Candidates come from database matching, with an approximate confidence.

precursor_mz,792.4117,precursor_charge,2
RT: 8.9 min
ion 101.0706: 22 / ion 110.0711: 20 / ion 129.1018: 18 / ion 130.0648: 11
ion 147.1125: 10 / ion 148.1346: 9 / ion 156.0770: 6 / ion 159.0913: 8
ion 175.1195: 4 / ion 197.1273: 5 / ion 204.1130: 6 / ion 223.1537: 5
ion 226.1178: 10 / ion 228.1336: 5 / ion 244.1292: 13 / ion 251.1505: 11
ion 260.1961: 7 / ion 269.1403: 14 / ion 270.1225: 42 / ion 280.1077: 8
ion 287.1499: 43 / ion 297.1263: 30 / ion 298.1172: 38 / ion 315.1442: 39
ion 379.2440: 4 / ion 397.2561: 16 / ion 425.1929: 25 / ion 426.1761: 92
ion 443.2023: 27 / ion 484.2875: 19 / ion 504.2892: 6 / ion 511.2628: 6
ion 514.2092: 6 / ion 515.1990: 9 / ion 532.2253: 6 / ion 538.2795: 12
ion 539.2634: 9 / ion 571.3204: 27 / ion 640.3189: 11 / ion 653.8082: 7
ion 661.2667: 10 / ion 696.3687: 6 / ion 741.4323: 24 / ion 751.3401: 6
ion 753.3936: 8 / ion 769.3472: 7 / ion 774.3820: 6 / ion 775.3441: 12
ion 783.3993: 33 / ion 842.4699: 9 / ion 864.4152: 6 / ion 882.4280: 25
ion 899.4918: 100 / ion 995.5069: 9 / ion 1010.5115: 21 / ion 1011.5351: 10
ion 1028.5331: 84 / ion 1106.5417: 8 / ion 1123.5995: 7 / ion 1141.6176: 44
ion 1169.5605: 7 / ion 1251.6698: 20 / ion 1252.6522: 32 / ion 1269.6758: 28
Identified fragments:
147.11	y1 +K
260.20	y2 +L
397.26	y3 +H
484.29	y4 +S
571.32	y5 +S
842.47	y8 +TGI
899.49	y9 +G
1028.53	y10 +E
1141.62	y11 +I
1269.68	y12 +Q
315.14	b2 +QW
443.20	b3 +Q
129.10	y1-H2O
379.24	y3-H2O
1123.60	y11-H2O
1251.67	y12-H2O
1252.65	y12-NH3
298.12	b2-NH3
425.19	b3-H2O
426.18	b3-NH3
538.28	b4-H2O
539.26	b4-NH3
1169.56	b11-H2O
653.81	b12-H2O²⁺
101.07	a1
287.15	a2
783.40	precursor-H2O²⁺
223.15	int. HL-CO
251.15	int. HL
110.07	immonium H
159.09	immonium W
ID: QWQIEGTGISSHLK
Conf.: confident, 99%
Monoisotopic mass: 1582.8104 Da
Mass error: -1.0 ppm
Bond coverage: 10 of 13
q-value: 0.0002
Neutral mass: 1582.809 Da

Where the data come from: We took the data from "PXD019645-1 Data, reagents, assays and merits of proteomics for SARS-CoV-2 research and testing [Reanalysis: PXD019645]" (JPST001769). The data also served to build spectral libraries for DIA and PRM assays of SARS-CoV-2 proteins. Peptides were generated by digestion with trypsin. The instrument used was Orbitrap Fusion Lumos.